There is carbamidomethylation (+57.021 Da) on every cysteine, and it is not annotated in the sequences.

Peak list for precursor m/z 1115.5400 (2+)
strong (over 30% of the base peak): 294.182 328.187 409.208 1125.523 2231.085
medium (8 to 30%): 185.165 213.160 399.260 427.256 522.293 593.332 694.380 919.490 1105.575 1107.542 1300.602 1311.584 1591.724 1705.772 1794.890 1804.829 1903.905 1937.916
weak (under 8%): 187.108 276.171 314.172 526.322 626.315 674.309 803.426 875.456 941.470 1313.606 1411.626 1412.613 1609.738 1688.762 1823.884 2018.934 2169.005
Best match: VLDVVNYQGDWPQTAIDFK and a sodium ion in place of a proton (+21.982 Da), position not fixed by the fragments
Match probability: 90%
What each peak is:
a2: 185.165
b2: 213.160
y2-H2O: 276.171
y2: 294.182
DVV internal: 314.172
b3: 328.187
a4: 399.260
y3: 409.208
b4: 427.256
y4: 522.293
b5: 526.322
y5: 593.332
PQTAID internal: 626.315
y6: 694.380
b7: 803.426
y8: 919.490
y9: 1105.575
b10: 1125.523
b11: 1311.584
b16-NH3: 1804.829

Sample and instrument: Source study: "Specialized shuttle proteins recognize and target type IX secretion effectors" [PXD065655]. Organism of origin: Flavobacterium johnsoniae. The sample: strain: CJ1827 (streptomycin-resistant derivative of ATCC 17061); material: cell lysate; medium: Casitone Yeast Extract (CYE); extract: anti-GFP co-immunoprecipitation after DSSO cross-linking. The proteins underwent trypsin digestion. Which instrument? Q Exactive Plus. Peaks come from MaxQuant's processed lists, in which most multiply charged fragments are given as 1+.